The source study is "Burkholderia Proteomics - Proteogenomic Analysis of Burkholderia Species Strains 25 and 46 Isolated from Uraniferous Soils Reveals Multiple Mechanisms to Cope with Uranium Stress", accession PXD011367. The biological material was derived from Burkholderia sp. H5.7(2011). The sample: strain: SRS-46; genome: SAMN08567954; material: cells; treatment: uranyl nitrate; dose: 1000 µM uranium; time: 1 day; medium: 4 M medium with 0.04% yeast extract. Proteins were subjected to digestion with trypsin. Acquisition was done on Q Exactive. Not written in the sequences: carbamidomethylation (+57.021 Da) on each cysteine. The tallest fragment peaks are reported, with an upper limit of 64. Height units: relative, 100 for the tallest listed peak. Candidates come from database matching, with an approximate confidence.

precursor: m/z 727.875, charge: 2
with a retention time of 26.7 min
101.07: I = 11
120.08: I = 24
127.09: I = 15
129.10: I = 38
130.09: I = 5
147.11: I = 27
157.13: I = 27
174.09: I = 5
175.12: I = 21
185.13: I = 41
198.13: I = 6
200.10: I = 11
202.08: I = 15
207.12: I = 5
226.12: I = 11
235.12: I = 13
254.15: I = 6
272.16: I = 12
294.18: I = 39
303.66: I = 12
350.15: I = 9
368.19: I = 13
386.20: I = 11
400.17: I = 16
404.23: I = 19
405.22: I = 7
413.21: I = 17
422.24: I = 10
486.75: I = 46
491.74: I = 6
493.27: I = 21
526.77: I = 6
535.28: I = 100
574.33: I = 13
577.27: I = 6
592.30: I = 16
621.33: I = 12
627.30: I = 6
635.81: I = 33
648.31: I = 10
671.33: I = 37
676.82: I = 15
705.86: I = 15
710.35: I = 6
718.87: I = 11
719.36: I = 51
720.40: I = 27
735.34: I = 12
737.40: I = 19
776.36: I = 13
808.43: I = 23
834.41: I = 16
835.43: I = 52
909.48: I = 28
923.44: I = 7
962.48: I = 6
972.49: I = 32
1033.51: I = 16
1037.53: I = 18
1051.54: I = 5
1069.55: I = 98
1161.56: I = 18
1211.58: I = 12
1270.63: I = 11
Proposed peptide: IASNPHDVQAQFK
How sure: high
PTMs: none | Elemental formula: C64H99N19O20 | Monoisotopic mass: 1453.7314 Da | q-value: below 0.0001
Marked peaks:
  147.11 y1
  294.18 y2
  422.24 y3
  493.27 y4
  621.33 y5
  720.40 y6
  835.43 y7
  972.49 y8
  486.75 y8²⁺
  1069.55 y9
  535.28 y9²⁺
  592.30 y10²⁺
  1270.63 y11
  635.81 y11²⁺
  671.33 y12²⁺
  185.13 b2
  272.16 b3
  386.20 b4
  735.34 b7
  834.41 b8
  962.48 b9
  1033.51 b10
  1161.56 b11
  129.10 y1-H2O
  130.09 y1-NH3
  404.23 y3-H2O
  405.22 y3-NH3
  1051.54 y9-H2O
  526.77 y9-NH3²⁺
  627.30 y11-NH3²⁺
  254.15 b3-H2O
  368.19 b4-H2O
  157.13 a2
  718.87 precursor-H2O²⁺
  719.36 precursor-NH3²⁺
  174.09 int. SN-CO
  200.10 int. QA
  202.08 int. SN
  207.12 int. PH-CO
  235.12 int. PH
  350.15 int. PHD
  577.27 int. PHDVQ
  648.31 int. PHDVQA
  101.07 immonium Q
  120.08 immonium F